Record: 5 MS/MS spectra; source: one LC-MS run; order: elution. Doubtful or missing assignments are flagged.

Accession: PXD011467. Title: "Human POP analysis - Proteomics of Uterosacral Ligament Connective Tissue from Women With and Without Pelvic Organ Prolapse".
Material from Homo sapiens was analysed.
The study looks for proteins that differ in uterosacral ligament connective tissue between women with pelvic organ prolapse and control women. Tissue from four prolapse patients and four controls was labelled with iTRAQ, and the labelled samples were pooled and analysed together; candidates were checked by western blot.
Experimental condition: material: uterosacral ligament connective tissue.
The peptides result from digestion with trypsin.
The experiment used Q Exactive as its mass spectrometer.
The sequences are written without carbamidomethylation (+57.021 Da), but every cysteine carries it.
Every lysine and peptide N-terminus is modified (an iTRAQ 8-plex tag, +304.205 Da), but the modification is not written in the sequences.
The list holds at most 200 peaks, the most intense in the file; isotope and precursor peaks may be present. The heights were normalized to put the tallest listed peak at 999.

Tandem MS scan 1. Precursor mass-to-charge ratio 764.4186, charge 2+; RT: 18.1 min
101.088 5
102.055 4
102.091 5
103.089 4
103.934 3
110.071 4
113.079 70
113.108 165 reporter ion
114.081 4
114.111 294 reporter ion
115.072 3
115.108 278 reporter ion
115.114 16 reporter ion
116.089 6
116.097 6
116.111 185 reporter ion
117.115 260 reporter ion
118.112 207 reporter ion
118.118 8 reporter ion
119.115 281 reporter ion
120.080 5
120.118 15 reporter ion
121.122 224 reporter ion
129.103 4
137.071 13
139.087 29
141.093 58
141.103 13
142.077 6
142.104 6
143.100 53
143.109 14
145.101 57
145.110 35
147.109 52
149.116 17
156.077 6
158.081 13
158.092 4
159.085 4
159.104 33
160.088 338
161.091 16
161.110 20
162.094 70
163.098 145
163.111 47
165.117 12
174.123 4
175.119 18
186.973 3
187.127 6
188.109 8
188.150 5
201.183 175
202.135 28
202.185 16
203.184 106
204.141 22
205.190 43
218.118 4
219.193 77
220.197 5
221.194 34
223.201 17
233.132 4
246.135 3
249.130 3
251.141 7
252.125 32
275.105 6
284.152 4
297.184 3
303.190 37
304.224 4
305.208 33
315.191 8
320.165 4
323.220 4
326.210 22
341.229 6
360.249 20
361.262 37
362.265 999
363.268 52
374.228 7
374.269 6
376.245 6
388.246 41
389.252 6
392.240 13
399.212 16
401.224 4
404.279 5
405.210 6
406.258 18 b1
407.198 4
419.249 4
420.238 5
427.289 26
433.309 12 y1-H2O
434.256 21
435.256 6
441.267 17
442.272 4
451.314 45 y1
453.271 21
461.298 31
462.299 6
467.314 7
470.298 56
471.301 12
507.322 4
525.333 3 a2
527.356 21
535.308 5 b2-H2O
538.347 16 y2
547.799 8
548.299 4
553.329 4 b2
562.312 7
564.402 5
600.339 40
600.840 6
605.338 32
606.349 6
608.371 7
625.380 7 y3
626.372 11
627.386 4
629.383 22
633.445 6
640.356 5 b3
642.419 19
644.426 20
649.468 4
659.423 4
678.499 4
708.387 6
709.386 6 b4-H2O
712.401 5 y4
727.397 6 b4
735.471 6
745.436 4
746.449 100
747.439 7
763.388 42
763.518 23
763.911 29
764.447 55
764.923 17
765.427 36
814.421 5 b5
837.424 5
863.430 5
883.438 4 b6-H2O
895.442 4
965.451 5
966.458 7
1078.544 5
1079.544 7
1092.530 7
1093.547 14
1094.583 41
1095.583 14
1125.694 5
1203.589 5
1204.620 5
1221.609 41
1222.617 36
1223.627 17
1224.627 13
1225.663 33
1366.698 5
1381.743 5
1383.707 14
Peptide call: TFSSSSSSK as its M+2 isotope
Chance of being right: 40%
Other candidates: something unlisted (prob. 60%)

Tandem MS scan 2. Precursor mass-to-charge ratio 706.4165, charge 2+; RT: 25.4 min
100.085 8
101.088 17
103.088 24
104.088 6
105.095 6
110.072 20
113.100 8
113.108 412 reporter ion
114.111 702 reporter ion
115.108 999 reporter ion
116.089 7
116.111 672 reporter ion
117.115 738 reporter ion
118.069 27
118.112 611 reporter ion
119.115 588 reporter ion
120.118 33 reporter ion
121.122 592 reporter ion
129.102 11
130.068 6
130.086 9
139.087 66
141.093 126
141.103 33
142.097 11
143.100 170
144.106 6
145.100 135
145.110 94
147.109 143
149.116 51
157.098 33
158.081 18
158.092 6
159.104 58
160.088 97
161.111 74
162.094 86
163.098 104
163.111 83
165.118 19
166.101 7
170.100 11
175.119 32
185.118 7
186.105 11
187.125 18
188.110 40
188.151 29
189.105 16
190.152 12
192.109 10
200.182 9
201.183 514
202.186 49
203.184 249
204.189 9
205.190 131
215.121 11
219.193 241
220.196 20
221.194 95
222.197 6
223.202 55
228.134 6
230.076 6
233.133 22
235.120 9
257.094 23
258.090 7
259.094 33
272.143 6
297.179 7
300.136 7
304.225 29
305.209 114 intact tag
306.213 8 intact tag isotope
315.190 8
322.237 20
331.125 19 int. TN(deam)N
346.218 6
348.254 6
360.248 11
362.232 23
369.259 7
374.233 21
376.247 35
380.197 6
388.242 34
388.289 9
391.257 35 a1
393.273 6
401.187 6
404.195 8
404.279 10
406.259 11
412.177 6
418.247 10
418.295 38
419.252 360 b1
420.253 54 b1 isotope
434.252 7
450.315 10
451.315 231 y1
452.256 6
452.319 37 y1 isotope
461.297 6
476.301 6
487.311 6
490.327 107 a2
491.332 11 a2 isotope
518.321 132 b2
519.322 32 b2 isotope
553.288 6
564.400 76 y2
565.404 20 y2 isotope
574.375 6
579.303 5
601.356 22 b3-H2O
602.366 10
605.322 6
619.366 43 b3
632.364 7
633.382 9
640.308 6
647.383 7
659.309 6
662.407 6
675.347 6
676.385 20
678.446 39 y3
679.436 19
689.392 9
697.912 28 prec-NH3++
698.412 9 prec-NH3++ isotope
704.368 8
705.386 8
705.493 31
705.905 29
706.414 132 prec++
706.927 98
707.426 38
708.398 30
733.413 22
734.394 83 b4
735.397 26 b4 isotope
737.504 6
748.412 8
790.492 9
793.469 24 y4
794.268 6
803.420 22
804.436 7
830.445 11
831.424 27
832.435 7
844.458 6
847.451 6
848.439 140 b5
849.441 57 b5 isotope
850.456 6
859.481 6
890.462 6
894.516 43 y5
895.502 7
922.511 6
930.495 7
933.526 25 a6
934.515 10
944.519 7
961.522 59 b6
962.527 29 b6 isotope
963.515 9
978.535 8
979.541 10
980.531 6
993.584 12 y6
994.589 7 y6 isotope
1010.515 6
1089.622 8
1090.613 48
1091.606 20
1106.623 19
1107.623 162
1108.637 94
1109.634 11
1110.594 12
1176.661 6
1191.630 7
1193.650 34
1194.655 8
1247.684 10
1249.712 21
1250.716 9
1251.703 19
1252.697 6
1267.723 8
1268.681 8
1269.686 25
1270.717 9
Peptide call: NVTN(deam)NLK
Chance of being right: 80%
Other candidates: NVTNN(deam)LK (prob. 20%)

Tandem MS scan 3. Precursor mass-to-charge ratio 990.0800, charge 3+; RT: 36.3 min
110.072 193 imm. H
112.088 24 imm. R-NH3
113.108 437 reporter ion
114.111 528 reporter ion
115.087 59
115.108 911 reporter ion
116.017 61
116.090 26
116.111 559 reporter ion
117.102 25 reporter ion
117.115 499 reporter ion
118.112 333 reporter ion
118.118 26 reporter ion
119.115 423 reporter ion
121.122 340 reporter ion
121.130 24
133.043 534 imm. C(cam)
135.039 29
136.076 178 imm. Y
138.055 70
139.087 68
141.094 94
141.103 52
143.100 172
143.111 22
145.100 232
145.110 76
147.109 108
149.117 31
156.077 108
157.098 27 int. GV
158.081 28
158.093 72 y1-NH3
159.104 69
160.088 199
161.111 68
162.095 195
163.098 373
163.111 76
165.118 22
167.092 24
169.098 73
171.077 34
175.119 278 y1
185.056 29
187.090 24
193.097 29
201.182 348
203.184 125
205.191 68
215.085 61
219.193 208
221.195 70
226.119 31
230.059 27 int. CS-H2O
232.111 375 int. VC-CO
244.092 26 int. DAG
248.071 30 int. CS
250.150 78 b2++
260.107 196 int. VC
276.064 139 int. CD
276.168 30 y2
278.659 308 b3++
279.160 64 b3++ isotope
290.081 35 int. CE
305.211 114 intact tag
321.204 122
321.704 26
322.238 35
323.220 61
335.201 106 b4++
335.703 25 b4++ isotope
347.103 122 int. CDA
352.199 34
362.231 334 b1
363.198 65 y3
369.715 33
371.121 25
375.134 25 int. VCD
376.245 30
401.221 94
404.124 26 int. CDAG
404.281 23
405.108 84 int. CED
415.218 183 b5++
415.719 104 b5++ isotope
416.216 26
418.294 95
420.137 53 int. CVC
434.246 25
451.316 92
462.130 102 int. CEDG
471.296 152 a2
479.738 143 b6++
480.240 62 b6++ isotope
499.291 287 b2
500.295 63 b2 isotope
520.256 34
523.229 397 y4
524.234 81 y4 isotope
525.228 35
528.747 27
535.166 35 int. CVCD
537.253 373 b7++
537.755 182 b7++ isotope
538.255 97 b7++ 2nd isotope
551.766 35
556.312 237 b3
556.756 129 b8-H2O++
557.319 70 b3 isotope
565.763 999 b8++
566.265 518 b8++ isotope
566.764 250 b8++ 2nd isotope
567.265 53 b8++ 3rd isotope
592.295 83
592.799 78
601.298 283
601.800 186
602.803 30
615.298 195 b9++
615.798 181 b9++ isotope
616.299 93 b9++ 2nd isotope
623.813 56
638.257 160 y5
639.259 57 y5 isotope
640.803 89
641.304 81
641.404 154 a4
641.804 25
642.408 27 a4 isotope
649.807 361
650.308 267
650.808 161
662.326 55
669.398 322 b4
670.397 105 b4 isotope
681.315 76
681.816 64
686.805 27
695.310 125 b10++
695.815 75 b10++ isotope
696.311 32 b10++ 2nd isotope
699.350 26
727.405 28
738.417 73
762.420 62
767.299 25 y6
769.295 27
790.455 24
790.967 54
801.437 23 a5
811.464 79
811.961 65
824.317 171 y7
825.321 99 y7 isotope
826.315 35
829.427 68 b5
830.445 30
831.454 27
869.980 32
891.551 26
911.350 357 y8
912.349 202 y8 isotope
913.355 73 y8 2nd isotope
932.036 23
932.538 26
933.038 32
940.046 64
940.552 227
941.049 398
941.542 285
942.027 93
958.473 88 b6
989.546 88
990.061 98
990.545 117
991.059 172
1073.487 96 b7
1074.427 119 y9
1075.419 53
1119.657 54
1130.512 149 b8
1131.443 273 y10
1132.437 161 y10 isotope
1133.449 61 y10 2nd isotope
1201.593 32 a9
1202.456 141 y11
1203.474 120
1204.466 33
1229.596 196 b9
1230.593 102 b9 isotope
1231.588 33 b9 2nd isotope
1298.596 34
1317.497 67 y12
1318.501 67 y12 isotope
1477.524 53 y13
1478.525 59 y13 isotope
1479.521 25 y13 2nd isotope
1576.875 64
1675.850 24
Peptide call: GHGLCEDGVCVCDAGYSGEDCSTR as its M+3 isotope
Chance of being right: 99%
Other candidates: nothing close

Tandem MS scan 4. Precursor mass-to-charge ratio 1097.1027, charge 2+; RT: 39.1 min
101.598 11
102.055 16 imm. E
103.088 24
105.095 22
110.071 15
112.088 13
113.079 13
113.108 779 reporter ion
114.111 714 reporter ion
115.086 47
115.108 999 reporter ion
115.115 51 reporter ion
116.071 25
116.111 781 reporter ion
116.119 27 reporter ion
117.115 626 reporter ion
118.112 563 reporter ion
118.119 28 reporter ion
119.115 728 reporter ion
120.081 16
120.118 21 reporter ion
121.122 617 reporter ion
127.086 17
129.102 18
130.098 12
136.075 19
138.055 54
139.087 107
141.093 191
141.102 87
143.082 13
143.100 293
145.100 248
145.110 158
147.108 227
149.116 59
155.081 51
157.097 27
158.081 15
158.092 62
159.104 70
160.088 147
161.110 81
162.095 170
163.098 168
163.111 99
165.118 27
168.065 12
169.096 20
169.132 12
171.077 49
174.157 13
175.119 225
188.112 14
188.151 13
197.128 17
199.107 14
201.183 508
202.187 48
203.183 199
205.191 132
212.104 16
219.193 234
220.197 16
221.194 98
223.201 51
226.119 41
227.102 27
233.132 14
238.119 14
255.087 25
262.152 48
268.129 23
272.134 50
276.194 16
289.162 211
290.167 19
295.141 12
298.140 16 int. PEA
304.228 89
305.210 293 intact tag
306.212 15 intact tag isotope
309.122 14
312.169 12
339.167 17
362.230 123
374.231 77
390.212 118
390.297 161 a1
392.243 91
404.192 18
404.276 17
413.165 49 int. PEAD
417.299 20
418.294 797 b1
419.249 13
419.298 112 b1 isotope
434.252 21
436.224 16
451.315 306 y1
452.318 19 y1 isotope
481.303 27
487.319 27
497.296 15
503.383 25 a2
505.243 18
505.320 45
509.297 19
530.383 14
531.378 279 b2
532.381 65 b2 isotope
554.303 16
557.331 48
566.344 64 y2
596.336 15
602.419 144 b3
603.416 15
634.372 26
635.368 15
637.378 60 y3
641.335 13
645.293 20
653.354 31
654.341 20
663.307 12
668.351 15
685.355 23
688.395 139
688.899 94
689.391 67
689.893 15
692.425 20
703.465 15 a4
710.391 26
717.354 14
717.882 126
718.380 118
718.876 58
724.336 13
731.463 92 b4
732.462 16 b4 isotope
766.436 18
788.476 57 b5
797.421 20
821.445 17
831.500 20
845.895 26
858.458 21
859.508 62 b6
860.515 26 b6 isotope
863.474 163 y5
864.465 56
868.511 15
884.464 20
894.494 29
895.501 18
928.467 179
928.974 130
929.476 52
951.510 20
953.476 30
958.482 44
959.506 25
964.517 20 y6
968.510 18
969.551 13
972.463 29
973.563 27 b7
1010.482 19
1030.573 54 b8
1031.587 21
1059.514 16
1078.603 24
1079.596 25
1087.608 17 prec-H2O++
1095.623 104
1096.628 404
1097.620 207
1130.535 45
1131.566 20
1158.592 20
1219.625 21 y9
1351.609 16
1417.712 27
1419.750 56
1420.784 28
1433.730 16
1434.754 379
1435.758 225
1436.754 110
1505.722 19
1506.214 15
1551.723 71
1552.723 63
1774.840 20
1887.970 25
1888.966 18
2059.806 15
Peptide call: IIAEGANGPTTPEADK as its M+1 isotope
Chance of being right: 99%
Other candidates: nothing close

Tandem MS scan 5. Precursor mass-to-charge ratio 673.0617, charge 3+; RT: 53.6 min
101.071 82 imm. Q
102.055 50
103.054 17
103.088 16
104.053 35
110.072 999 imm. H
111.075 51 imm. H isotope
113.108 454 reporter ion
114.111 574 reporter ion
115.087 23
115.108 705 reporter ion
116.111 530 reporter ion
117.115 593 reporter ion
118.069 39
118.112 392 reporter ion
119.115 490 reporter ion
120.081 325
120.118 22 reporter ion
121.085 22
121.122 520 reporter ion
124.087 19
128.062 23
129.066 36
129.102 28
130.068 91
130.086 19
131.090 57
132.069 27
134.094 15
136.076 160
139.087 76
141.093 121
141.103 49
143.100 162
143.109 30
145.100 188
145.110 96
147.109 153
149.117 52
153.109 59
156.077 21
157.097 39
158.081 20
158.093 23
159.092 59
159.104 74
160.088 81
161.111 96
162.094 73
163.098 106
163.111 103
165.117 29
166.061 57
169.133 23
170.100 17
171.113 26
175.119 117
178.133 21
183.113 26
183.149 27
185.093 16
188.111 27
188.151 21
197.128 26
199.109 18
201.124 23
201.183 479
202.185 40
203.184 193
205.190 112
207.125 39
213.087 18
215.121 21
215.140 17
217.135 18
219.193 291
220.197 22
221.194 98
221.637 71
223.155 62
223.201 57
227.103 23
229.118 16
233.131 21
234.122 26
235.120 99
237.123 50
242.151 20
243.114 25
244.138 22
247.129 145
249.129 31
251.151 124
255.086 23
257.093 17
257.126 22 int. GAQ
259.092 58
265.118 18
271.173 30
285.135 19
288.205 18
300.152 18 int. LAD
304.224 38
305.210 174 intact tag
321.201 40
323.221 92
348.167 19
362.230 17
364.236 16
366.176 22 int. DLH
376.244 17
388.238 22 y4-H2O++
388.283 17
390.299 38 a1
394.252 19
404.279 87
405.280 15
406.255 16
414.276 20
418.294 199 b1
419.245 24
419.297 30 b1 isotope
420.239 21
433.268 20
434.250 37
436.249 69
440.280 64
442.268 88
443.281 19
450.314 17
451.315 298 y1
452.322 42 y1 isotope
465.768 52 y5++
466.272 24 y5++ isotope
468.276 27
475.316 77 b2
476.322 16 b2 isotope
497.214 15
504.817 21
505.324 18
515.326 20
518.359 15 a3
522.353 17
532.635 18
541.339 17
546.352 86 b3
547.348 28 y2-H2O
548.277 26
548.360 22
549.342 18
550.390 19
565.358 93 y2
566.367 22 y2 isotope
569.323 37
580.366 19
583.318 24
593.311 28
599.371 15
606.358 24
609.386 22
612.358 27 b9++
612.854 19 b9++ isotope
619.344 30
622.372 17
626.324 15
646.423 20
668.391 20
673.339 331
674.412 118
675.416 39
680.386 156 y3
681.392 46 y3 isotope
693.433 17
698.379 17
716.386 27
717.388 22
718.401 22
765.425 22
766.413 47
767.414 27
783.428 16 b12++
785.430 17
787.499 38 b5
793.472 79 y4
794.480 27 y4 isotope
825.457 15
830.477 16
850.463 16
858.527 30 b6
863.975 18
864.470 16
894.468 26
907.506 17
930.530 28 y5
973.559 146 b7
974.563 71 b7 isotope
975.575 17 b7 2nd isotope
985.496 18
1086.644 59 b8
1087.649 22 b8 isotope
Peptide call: LGAQLADLHLDNK as its M+1 isotope
Chance of being right: 99%
Other candidates: nothing close